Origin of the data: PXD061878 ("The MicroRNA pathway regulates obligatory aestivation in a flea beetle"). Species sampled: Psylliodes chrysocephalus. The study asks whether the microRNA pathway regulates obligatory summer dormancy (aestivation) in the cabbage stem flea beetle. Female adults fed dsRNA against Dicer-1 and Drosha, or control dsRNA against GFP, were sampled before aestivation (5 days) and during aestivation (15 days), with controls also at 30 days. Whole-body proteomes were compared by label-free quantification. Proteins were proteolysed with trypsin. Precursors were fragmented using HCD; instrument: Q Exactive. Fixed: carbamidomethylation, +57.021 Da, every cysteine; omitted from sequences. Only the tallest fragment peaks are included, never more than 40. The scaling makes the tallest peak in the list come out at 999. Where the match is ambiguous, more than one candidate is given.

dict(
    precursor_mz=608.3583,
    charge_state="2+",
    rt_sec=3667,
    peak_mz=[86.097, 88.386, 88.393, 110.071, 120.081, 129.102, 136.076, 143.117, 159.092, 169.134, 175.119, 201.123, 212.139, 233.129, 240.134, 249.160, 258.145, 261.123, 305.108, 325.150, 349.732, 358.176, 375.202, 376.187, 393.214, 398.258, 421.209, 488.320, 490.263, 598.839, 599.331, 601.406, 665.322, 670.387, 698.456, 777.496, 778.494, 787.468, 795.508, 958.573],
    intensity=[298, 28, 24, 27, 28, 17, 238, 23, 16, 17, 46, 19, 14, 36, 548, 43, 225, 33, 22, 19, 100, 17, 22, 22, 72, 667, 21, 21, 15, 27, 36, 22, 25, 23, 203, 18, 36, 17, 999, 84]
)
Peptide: GSLYPPLSLIR
Probability correct: 99%
Modifications: none
Formula: C57H94N14O15
Calculated monoisotopic mass: 1214.7023 Da
Share of listed intensity explained: 88%
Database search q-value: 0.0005
Protein: Malic enzyme (PSYICH_LOCUS2611, A0A9P0CCI7)
Location: 533-543
Order taken from the database: G1-L3, S8-I10
Assigned peaks: imm(L/I) 86.10, imm(Y) 136.08, y1 175.12, internal-SL 201.12, internal-YP-28 233.13, b3-18 240.13, b3 258.15, internal-YP 261.12, y6^2 349.73, internal-YPP 358.18, a4 393.21, y7^2 398.26, b4 421.21, y4 488.32, y5 601.41, y6 698.46, y7-18 777.50, y7 795.51, y8 958.57